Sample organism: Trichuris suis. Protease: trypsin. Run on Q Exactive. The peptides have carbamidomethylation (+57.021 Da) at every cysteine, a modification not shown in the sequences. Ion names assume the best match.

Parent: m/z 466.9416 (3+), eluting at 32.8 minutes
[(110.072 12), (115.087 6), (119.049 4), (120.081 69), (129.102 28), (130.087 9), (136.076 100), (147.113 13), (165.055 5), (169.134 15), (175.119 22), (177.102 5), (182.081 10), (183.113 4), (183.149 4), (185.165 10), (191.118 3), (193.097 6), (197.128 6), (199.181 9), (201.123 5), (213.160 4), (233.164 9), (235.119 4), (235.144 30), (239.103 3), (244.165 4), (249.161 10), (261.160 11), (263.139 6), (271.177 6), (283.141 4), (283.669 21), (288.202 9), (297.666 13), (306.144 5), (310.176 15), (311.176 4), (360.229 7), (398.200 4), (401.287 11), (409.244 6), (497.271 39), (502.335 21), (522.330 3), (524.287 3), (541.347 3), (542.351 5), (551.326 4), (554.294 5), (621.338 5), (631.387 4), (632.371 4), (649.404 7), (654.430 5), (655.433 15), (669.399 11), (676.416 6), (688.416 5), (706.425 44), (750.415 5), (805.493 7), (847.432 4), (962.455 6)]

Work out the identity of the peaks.
y1 +R 175.119; y2 +I 288.202; y3 +I 401.287; y4 +T 502.335; y5 +F 649.404; y6 +G 706.425; y7 +V 805.493; b4 398.200; b5 +V 497.271; b6^2 +P 297.666; b8 +VG 750.415; y2-NH3 271.177; y5-H2O 631.387; y5-NH3 632.371; y6-H2O 688.416; b3-H2O 283.141; internal-GFT 306.144; imm. F 120.081

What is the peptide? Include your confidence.
DGKPVPVGFTIIR
Probability correct: 99%

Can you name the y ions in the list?
y1, y2, y3, y4, y5, y6 and y7.